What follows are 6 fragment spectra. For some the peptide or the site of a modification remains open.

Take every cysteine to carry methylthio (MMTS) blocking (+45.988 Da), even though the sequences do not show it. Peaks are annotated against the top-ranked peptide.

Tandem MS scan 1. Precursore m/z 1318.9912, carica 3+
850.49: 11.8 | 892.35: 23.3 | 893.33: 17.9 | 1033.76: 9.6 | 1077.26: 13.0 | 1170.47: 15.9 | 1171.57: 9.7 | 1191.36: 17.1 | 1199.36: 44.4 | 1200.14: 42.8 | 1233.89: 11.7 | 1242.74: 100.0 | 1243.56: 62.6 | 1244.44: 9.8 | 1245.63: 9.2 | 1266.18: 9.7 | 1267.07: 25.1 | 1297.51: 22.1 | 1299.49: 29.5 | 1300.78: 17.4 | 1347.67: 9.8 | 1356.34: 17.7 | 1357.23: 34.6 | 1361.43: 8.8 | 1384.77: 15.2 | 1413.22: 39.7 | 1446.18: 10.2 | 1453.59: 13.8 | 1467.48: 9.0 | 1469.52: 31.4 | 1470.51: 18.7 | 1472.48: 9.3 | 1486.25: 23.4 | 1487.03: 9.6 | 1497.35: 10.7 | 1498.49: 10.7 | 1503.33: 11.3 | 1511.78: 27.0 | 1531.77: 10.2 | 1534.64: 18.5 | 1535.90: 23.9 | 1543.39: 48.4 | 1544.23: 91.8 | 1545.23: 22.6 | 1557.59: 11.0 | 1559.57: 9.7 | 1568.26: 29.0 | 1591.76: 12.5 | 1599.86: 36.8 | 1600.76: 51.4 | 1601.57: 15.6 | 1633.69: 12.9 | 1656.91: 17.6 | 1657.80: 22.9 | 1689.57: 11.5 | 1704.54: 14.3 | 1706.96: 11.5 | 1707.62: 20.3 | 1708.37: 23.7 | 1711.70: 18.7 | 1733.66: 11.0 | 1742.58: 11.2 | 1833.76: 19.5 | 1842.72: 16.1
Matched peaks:
mz,ion
892.35,y8
1170.47,y10
1534.64,y13
1633.69,y14
1033.76,y18++
1077.26,y19++
1199.36,y21++
1242.74,y22++
1299.49,y23++
1356.34,y24++
1486.25,y26++
1544.23,y27++
1600.76,y28++
1656.91,y29++
1707.62,y30++
1557.59,b15
1531.77,b28++
850.49,b9-H2O
1453.59,b14-NH3
1171.57,y10 isotope
Hits:
  VGPSEATLLN[Deamidated]M[Oxidation]LNISPFSYGLVVHQVYDSGTVFEPR via the M+1 peak [good, 85%]
  VGPSEATLLNM[Oxidation]LN[Deamidated]ISPFSYGLVVHQVYDSGTVFEPR via the M+1 peak [speculative, 5%]
Observed mass: 3953.952 Da (M+1 peak)

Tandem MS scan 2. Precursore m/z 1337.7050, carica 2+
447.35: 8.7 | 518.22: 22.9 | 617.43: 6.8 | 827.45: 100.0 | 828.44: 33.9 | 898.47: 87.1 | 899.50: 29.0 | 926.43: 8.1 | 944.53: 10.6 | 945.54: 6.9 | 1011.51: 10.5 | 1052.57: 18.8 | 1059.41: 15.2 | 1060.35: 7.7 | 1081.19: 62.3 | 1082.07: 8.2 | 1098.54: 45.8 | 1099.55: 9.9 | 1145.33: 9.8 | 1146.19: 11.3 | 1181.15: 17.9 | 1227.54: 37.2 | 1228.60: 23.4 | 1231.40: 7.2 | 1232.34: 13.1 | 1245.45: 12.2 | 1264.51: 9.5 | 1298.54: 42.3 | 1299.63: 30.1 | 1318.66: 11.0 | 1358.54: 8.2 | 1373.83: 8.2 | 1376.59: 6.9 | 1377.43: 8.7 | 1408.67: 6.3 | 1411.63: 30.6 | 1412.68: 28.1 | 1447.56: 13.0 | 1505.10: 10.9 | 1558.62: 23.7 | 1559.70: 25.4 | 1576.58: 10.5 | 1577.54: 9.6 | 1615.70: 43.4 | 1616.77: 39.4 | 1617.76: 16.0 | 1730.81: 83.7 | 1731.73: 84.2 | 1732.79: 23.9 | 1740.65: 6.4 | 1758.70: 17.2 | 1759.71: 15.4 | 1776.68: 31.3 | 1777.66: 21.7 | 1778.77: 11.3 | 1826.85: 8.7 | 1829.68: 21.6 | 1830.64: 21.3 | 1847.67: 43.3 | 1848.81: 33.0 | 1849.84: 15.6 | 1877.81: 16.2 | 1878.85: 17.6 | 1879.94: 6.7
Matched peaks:
mz,ion
518.22,y5
617.43,y6
827.45,y8
898.47,y9
1011.51,y10
1098.54,y11
1227.54,y12
1298.54,y13
1411.63,y14
1615.70,y16
1730.81,y17
1877.81,y18
1052.57,y20++
1081.19,y21++
1145.33,y22++
1181.15,y23++
1231.40,y24++
1059.41,b10
1376.59,b13
1447.56,b14
1576.58,b15
1776.68,b17
1847.67,b18
926.43,b9-H2O
1245.45,b12-H2O
1358.54,b13-H2O
1758.70,b17-H2O
1829.68,b18-H2O
1558.62,b15-H2O or y15
828.44,y8 isotope
899.50,y9 isotope
1060.35,b10 isotope
1099.55,y11 isotope
1228.60,y12 isotope
1299.63,y13 isotope
1412.68,y14 isotope
1577.54,b15 isotope
1616.77,y16 isotope
1731.73,y17 isotope
1777.66,b17 isotope
1830.64,b18-H2O isotope
1848.81,b18 isotope
1878.85,y18 isotope
Hits:
  VLTAEGPEFN[Deamidated]GFLAESIAPLVAATQK [firm, 98%]
Observed mass: 2673.395 Da

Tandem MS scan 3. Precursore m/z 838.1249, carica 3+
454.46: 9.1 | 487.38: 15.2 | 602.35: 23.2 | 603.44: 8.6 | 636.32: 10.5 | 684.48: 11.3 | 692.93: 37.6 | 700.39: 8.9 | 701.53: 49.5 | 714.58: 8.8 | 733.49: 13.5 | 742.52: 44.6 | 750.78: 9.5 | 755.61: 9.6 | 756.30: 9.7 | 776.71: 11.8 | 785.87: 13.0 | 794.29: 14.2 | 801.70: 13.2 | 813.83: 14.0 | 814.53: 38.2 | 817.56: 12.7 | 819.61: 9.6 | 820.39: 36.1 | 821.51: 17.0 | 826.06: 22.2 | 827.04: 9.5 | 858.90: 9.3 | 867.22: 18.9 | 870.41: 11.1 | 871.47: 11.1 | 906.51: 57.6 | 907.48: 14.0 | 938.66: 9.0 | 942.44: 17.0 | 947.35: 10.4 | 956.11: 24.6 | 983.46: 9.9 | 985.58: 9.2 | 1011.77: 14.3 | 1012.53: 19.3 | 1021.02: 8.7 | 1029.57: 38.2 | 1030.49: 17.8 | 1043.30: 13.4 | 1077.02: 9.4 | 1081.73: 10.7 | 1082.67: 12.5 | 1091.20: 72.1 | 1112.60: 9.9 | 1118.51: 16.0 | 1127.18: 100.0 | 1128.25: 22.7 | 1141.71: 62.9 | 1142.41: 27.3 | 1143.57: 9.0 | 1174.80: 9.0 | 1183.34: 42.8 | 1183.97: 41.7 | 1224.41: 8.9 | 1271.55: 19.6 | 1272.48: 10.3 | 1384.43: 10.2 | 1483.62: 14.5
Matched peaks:
mz,ion
487.38,y4
602.35,y5
701.53,y6
814.53,y7
942.44,y8
1029.57,y9
1091.20,y20++
1141.71,y21++
871.47,b8
1271.55,b12
636.32,b12++
692.93,b13++
1483.62,b14
785.87,b15++
906.51,b17++
956.11,b18++
1127.18,b21++
1183.34,b22++
1012.53,y9-NH3
733.49,b14-H2O++
1174.80,b22-H2O++
742.52,b14++ or b7
603.44,y5 isotope
1030.49,y9 isotope
1272.48,b12 isotope
Hits:
  MVTPIAEETAVEIVSQIVN[Deamidated]NILK [fair, 80%]
  MVTPIAEETAVEIVSQIVNN[Deamidated]ILK [speculative, 15%]
The doubt is over which residue is modified.
Observed mass: 2511.353 Da

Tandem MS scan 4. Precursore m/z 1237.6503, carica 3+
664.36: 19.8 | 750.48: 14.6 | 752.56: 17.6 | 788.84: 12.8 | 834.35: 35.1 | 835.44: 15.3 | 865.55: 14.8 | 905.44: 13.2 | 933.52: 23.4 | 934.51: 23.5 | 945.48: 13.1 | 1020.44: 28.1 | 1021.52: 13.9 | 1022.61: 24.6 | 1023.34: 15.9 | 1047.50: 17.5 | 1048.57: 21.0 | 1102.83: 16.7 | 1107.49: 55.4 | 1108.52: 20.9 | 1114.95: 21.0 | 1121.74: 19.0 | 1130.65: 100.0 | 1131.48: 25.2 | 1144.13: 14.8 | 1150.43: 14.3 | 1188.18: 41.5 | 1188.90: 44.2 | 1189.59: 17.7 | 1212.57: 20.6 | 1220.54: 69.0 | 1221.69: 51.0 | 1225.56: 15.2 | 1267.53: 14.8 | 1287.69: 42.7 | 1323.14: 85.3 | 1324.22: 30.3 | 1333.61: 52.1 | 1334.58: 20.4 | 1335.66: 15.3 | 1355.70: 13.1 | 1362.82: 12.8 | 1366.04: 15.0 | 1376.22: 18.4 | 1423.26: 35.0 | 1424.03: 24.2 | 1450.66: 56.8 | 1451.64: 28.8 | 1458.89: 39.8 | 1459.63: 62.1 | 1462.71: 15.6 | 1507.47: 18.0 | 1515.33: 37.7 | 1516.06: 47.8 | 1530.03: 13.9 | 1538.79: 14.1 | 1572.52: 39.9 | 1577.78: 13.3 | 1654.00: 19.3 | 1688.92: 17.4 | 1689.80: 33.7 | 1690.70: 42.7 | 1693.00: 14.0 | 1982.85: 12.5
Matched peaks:
mz,ion
664.36,y6
834.35,y8
933.52,y9
1020.44,y10
1107.49,y11
1220.54,y12
1333.61,y13
1130.65,y21++
1188.18,y22++
1287.69,y24++
1323.14,y25++
1423.26,y27++
1458.89,y28++
1515.33,y29++
1102.83,y31+++
865.55,b8
1450.66,b14
1689.80,b32++
1022.61,y19-H2O++
1121.74,y21-H2O++
934.51,b9-H2O
1047.50,b10-H2O
1188.90,b22++ or b34+++
1688.92,y16 or y32++
835.44,y8 isotope
1021.52,y10 isotope
1108.52,y11 isotope
1221.69,y12 isotope
1334.58,y13 isotope
1451.64,b14 isotope
Hits:
  YVAAYLLASLAAKDPTEEDINKILSSVGIESDSVK via the M+1 peak [good, 90%]
Observed mass: 3709.929 Da (M+1 peak)

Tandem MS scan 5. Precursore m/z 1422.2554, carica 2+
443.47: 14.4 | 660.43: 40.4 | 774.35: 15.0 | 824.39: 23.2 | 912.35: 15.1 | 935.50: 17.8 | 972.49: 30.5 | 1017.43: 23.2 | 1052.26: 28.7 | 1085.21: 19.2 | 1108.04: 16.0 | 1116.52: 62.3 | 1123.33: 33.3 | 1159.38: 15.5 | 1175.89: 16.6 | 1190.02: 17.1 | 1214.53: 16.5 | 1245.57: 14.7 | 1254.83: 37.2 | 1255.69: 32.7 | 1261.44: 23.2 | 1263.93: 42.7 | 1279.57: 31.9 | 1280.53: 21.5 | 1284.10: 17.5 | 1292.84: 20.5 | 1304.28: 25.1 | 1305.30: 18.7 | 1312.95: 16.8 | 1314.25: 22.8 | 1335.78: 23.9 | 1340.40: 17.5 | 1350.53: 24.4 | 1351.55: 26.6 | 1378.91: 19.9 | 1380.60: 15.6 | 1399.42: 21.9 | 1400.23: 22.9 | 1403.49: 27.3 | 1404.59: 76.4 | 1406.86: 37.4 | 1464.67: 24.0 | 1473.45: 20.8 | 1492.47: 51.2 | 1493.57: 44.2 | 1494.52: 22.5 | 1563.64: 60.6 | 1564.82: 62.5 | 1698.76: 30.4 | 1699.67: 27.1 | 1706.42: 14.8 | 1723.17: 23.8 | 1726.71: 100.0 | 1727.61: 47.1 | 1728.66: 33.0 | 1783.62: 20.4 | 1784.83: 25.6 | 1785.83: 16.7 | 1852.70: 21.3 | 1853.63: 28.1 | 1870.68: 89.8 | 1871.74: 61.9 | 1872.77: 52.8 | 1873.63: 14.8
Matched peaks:
mz,ion
660.43,y6
774.35,y7
972.49,y9
1116.52,y11
1279.57,y12
1350.53,y13
1335.78,y25++
824.39,b8
1052.26,b10
1123.33,b11
1492.47,b14
1563.64,b15
1726.71,b16
1783.62,b17
1870.68,b18
1261.44,y12-H2O
1108.04,y21-H2O++
1852.70,b18-H2O
1853.63,b18-NH3
1351.55,a13
1464.67,a14
1280.53,y12 isotope
1493.57,b14 isotope
1564.82,b15 isotope
1727.61,b16 isotope
1871.74,b18 isotope
Hits:
  ATSPRPLTPMAQQIAYGSPTNPFVVAK via the M+1 peak [fair, 65%]
  ATSPRPLTPMAQQ[Deamidated]IAYGSPTNPFVVAK [speculative, 15%]
  ATSPRPLTPMAQ[Deamidated]QIAYGSPTNPFVVAK [speculative, 15%]
The extra dalton could be deamidation or an isotope peak.
Observed mass: 2842.496 Da (M+1 peak)

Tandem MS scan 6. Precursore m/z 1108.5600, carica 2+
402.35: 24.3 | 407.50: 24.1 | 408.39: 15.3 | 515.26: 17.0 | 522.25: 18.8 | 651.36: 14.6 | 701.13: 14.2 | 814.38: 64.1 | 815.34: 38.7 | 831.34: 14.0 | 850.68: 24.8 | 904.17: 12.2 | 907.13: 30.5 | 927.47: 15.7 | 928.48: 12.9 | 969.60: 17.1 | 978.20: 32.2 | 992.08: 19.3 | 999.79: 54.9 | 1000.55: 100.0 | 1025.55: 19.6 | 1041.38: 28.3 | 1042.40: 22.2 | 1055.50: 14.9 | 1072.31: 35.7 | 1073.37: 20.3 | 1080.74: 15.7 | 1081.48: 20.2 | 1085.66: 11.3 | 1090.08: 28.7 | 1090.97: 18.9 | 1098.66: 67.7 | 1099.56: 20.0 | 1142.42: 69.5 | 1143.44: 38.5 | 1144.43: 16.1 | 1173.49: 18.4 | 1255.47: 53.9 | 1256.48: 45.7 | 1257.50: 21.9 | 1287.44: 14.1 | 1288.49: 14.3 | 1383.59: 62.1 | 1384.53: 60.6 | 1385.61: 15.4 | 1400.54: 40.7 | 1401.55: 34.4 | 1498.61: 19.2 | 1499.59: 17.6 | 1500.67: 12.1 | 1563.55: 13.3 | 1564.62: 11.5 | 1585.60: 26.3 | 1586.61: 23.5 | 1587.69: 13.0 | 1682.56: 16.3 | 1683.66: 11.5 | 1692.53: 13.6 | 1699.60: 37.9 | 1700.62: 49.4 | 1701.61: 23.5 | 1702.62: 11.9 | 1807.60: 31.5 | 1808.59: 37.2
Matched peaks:
mz,ion
522.25,y4
651.36,y5
814.38,y6
927.47,y7
1041.38,y8
1142.42,y9
1255.47,y10
1383.59,y11
1498.61,y12
1585.60,y13
1699.60,y14
907.13,y15++
999.79,y16++
831.34,b7
1072.31,b9
1173.49,b10
1287.44,b11
1400.54,b12
1563.55,b13
1692.53,b14
1807.60,b15
1098.66,precursor-H2O++
815.34,y6 isotope
1042.40,y8 isotope
1073.37,b9 isotope
1143.44,y9 isotope
1256.48,y10 isotope
1288.49,b11 isotope
1384.53,y11 isotope
1401.55,b12 isotope
1499.59,y12 isotope
1564.62,b13 isotope
1586.61,y13 isotope
1700.62,y14 isotope
1808.59,b15 isotope
Hits:
  SQWINSDKLTNIYEDFIK via the M+2 peak [fair, 70%]
  SQWINSDKLTN[Deamidated]IYEDFIK via the M+1 peak [speculative, 30%]
The extra dalton could be deamidation or an isotope peak.
Observed mass: 2215.105 Da (M+2 peak)

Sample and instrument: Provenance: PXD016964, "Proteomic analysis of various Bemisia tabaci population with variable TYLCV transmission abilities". Organism: Bemisia tabaci. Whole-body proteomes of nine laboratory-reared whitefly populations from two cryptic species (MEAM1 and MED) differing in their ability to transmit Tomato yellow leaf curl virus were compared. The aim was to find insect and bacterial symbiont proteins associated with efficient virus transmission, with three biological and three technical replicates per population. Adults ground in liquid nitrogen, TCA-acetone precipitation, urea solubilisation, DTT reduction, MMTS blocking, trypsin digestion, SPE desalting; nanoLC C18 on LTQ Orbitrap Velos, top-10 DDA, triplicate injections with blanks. Sample details: material: whole adult insects; medium: cotton seedlings. Enzyme: trypsin. Data acquired on LTQ Orbitrap Velos. Fragments were measured at unit resolution, so match them within 0.5 m/z.